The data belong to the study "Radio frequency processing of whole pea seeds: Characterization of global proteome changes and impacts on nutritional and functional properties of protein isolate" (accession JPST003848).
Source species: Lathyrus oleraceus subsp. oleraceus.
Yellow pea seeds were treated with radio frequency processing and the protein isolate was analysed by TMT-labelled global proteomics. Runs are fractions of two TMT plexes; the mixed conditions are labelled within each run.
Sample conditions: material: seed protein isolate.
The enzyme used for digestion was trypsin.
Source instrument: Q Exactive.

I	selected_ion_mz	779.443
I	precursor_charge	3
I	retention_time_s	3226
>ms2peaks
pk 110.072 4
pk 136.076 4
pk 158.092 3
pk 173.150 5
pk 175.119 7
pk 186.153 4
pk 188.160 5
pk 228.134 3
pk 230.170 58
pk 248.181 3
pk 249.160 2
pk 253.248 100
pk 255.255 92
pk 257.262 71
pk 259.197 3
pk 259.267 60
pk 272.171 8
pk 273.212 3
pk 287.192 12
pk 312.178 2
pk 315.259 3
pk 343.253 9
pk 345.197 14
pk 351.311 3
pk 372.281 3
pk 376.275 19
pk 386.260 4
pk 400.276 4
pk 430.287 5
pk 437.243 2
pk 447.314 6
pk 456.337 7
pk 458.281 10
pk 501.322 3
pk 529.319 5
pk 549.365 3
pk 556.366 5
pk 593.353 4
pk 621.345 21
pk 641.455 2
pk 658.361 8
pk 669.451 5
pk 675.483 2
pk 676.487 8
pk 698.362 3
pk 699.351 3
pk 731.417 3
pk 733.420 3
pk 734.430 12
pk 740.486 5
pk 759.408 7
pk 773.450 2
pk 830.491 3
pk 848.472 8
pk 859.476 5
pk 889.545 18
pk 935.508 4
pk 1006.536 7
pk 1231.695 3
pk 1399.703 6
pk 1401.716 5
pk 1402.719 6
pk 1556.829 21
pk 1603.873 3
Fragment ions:
376.275	y1+
889.545	y6+
1231.695	y9+
345.197	b1+
458.281	b2+
621.345	b3+
734.430	b4+
848.472	b5+
935.508	b6+
1006.536	b7+
773.450	y5-NH3+
430.287	a2+
593.353	a3+
136.076	immonium Y
230.170	whole tag
Best candidate: [+229.1629]-DLYINSAVQVDVSGNRK[+229.1629]
Match confidence: strong
Modified residues: a TMT 6/10/11-plex tag on the N-terminus and a TMT 6/10/11-plex tag on K17 | Formula: C96[13C]8H172N26[15N]2O32 | Monoisotopic mass: 2335.2902 Da | Matched intensity: 26% | Bonds covered: 10 of 16 | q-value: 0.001 | Observed mass: 2335.307 Da | Stretches of unproven order: Q9-D11, V12-R16